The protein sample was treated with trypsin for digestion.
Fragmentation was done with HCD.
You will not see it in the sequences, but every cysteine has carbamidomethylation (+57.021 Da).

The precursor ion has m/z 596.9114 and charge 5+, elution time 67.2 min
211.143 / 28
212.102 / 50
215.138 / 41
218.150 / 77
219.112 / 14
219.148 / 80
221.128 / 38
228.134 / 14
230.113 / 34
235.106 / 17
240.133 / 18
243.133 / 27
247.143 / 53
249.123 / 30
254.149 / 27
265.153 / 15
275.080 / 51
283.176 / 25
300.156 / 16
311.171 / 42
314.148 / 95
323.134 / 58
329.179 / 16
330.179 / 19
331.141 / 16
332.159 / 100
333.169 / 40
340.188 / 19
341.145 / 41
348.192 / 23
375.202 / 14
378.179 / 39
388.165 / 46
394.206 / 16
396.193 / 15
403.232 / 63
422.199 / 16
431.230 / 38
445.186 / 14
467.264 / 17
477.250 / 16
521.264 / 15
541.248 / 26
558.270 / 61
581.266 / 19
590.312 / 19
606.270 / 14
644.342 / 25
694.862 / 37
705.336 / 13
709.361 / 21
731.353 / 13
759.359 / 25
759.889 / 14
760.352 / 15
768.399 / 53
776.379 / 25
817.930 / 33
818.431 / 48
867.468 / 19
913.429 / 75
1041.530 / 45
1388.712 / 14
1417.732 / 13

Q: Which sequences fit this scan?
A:
1. AVCNLFALEGATVVFTFVKGHEEKDAK 99%

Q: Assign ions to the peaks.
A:
m/z 218.150: y2+
m/z 590.312: y5+
m/z 913.429: y8+
m/z 1041.530: y9+
m/z 521.264: y9++
m/z 644.342: y11++
m/z 1388.712: y12+
m/z 694.862: y12++
m/z 768.399: y13++
m/z 817.930: y14++
m/z 867.468: y15++
m/z 331.141: b3+
m/z 445.186: b4+
m/z 558.270: b5+
m/z 705.336: b6+
m/z 776.379: b7+
m/z 1417.732: b26++
m/z 759.889: y13-NH3++
m/z 541.248: b5-NH3+
m/z 759.359: b7-NH3+
m/z 212.102: internal GAT-H2O
m/z 230.113: internal GAT
m/z 300.156: internal LEG
m/z 329.179: internal GATV
m/z 330.179: internal VFT-H2O
m/z 348.192: internal VFT
m/z 375.202: internal NLF
m/z 378.179: internal FTF-H2O
m/z 388.165: internal CNL
m/z 396.193: internal FTF
m/z 818.431: y14++ 13C

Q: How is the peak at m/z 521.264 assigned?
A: m/z 521.264 is identified as y9++, representing the last 9 residues (KGHEEKDAK), charge 2+.

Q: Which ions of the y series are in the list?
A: y2, y5, y8, y9, y11, y12, y13, y14 and y15.